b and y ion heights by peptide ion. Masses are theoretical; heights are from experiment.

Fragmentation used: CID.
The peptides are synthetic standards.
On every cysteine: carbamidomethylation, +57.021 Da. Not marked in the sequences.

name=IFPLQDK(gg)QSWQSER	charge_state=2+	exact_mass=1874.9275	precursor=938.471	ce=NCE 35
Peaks
391.194 [3%] [y3],
519.252 [3%] [y4],
705.331 [4%] [y5],
792.363 [6%] [y6],
808.395 [100%] [y12^2+],
881.929 [7%] [y13^2+],
920.422 [5%] [y7],
1084.579 [2%] [b8],
1162.560 [5%] [y8],
1171.611 [1%] [b9],
1277.587 [5%] [y9],
1357.690 [1%] [b10],
1405.646 [3%] [y10],
1485.749 [2%] [b11],
1615.782 [2%] [y12],
1701.823 [1%] [b13]
$$$$

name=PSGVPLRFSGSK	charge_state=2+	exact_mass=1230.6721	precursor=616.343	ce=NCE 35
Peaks
185.092 [2%] [b2],
242.114 [9%] [b3],
291.166 [2%] [y3],
341.182 [18%] [b4],
378.198 [1%] [y4],
446.256 [7%] [y8^2+],
524.301 [8%] [y10^2+],
525.267 [3%] [y5],
543.291 [1%] [b11^2+],
551.319 [2%] [b6],
567.817 [12%] [y11^2+],
681.368 [3%] [y6],
707.420 [2%] [b7],
794.452 [2%] [y7],
854.488 [2%] [b8],
891.505 [100%] [y8],
941.520 [2%] [b9],
990.573 [2%] [y9],
998.542 [3%] [b10],
1047.595 [5%] [y10],
1085.574 [4%] [b11],
1134.627 [4%] [y11]
$$$$

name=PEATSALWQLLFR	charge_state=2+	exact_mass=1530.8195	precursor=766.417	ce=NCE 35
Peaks
227.103 [8%] [b2],
298.140 [26%] [b3],
322.187 [17%] [y2],
399.187 [8%] [b4],
435.271 [18%] [y3],
486.219 [8%] [b5],
488.292 [3%] [y7^2+],
523.811 [5%] [y8^2+],
548.355 [29%] [y4],
557.257 [13%] [b6],
567.327 [4%] [y9^2+],
617.851 [17%] [y10^2+],
653.369 [22%] [y11^2+],
670.341 [26%] [b7],
676.414 [54%] [y5],
717.891 [12%] [y12^2+],
856.420 [12%] [b8],
862.493 [100%] [y6],
975.577 [66%] [y7],
984.479 [10%] [b9],
1046.615 [52%] [y8],
1097.563 [9%] [b10],
1133.647 [46%] [y9],
1210.647 [10%] [b11],
1234.694 [31%] [y10],
1305.731 [34%] [y11],
1357.715 [7%] [b12],
1434.774 [3%] [y12]
$$$$

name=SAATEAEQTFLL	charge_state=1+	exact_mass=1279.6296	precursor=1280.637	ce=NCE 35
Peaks
621.361 [4%] [y5],
660.284 [5%] [b7],
750.403 [3%] [y6],
788.342 [11%] [b8],
821.440 [5%] [y7],
889.390 [22%] [b9],
950.483 [1%] [y8],
1036.458 [57%] [b10],
1051.531 [3%] [y9],
1122.568 [3%] [y10],
1149.542 [100%] [b11]
$$$$

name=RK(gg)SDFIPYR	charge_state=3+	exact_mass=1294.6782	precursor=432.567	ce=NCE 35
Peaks
175.119 [70%] [y1],
218.121 [100%] [y3^2+],
274.663 [22%] [y4^2+],
301.156 [14%] [b4^2+],
338.182 [28%] [y2],
348.197 [36%] [y5^2+],
374.690 [55%] [b5^2+],
399.246 [25%] [b2],
405.711 [7%] [y6^2+],
435.235 [7%] [y3],
479.759 [8%] [b7^2+],
486.278 [13%] [b3],
548.319 [32%] [y4],
561.291 [2%] [b8^2+],
601.305 [41%] [b4],
695.388 [6%] [y5],
748.374 [47%] [b5],
861.458 [27%] [b6]
$$$$

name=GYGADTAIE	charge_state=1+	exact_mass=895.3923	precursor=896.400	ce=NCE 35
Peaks
433.229 [3%] [y4],
464.178 [8%] [b5],
548.256 [2%] [y5],
565.225 [7%] [b6],
619.293 [3%] [y6],
636.262 [44%] [b7],
676.315 [3%] [y7],
749.346 [100%] [b8]
$$$$

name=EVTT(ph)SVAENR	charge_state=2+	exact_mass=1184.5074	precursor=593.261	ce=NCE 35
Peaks
175.119 [3%] [y1],
229.118 [4%] [b2],
289.162 [24%] [y2],
294.659 [3%] [y5^2+],
418.204 [25%] [y3],
428.682 [2%] [y7^2+],
479.206 [4%] [y8^2+],
489.242 [100%] [y4],
511.180 [5%] [b4],
528.740 [7%] [y9^2+],
588.310 [14%] [y5],
675.342 [37%] [y6],
697.280 [2%] [b6],
768.318 [2%] [b7],
957.404 [8%] [y8],
1011.403 [1%] [b9]
$$$$

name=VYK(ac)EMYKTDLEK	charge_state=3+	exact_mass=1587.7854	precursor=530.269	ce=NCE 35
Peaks
263.139 [4%] [b2],
389.239 [3%] [y3],
433.245 [2%] [b3],
448.740 [1%] [y7^2+],
514.260 [3%] [y8^2+],
543.270 [2%] [b8^2+],
578.781 [6%] [y9^2+],
600.784 [2%] [b9^2+],
605.314 [2%] [y5],
663.834 [100%] [y10^2+],
745.366 [44%] [y11^2+]
$$$$

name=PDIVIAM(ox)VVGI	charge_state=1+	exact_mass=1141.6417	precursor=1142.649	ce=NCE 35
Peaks
425.239 [2%] [b4],
534.296 [2%] [y5],
538.324 [5%] [b5],
605.333 [5%] [y6],
609.361 [9%] [b6],
718.417 [2%] [y7],
756.396 [23%] [b7],
855.464 [67%] [b8],
954.533 [100%] [b9],
1011.554 [57%] [b10]
$$$$

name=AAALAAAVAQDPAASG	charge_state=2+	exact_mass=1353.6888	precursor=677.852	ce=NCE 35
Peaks
234.108 [1%] [y3],
327.203 [2%] [b4],
398.240 [3%] [b5],
402.198 [12%] [y5],
469.277 [6%] [b6],
517.225 [28%] [y6],
540.314 [29%] [b7],
639.382 [100%] [b8],
645.284 [31%] [y7],
710.420 [21%] [b9],
716.321 [92%] [y8],
815.389 [17%] [y9],
838.478 [26%] [b10],
886.427 [13%] [y10],
953.505 [14%] [b11],
957.464 [7%] [y11],
1028.501 [4%] [y12],
1121.595 [9%] [b13],
1192.632 [10%] [b14]
$$$$

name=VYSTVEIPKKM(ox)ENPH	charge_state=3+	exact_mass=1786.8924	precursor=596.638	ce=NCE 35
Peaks
253.130 [2%] [y2],
263.139 [9%] [b2],
350.171 [2%] [b3],
498.750 [6%] [y8^2+],
509.284 [5%] [b9^2+],
550.287 [4%] [b5],
555.292 [6%] [y9^2+],
619.814 [22%] [y10^2+],
669.348 [9%] [y11^2+],
719.872 [20%] [y12^2+],
763.388 [100%] [y13^2+],
768.392 [4%] [b13^2+],
816.919 [5%] [b14^2+],
844.919 [20%] [y14^2+],
996.493 [1%] [y8]
$$$$

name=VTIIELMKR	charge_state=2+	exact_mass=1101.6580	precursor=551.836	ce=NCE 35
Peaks
175.119 [11%] [y1],
201.123 [8%] [b2],
274.173 [1%] [y4^2+],
303.214 [6%] [y2],
314.207 [5%] [b3],
338.694 [3%] [y5^2+],
395.236 [20%] [y6^2+],
427.292 [5%] [b4],
434.254 [18%] [y3],
451.778 [100%] [y7^2+],
464.780 [3%] [b8^2+],
502.302 [78%] [y8^2+],
547.338 [8%] [y4],
669.418 [9%] [b6],
676.381 [77%] [y5],
789.465 [75%] [y6],
800.459 [3%] [b7],
902.549 [41%] [y7],
928.554 [3%] [b8],
1003.597 [3%] [y8]
$$$$